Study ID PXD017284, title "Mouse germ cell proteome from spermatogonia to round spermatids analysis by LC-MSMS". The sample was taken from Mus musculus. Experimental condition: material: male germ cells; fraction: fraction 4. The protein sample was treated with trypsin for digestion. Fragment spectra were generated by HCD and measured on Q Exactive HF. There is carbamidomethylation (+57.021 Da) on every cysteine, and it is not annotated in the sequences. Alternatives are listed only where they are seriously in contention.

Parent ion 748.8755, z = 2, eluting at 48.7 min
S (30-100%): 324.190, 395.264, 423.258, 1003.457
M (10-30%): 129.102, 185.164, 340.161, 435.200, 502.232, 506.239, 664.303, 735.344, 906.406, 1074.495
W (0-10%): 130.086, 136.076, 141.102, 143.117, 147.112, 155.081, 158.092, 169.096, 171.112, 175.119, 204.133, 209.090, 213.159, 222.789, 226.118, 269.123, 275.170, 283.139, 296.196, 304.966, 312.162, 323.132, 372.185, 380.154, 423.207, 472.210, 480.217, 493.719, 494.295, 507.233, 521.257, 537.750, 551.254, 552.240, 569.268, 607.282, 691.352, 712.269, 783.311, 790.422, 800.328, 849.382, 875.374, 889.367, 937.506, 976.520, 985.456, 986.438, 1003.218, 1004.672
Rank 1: [Gln->pyro-Glu]-QVLVAPGNAGTACAGK (99%)
Modifications: cyclisation to pyroglutamate on the N-terminus
Calculated monoisotopic mass: 1495.7453 Da
Precursor error: -5.9 ppm
Matched intensity: 87%
Backbone bonds with an ion: 13 of 15
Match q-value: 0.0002
Observed mass: 1495.736 Da
Order not fixed by the main ion series: Q1-L3
Annotated peaks: y1 (147.112) | y2 (204.133) | y3 (275.170) | y4 (435.200) | y5 (506.239) | y6 (607.282) | y7 (664.303) | y8 (735.344) | y9 (849.382) | y10 (906.406) | y11 (1003.457) | y11 2+ (502.232) | y12 (1074.495) | y12 2+ (537.750) | b3 (324.190) | b4 (423.258) | b5 (494.295) | y1-H2O (129.102) | y1-NH3 (130.086) | y11-H2O (985.456) | y11-NH3 (986.438) | y11-NH3 2+ (493.719) | a3 (296.196) | a4 (395.264) | internal AP-CO (141.102) | internal VA-CO (143.117) | internal PG (155.081) | internal AP (169.096) | internal VA (171.112) | internal VL-CO (185.164) | internal VL (213.159) | internal APG (226.118) | internal PGN (269.123) | internal APGN (340.161)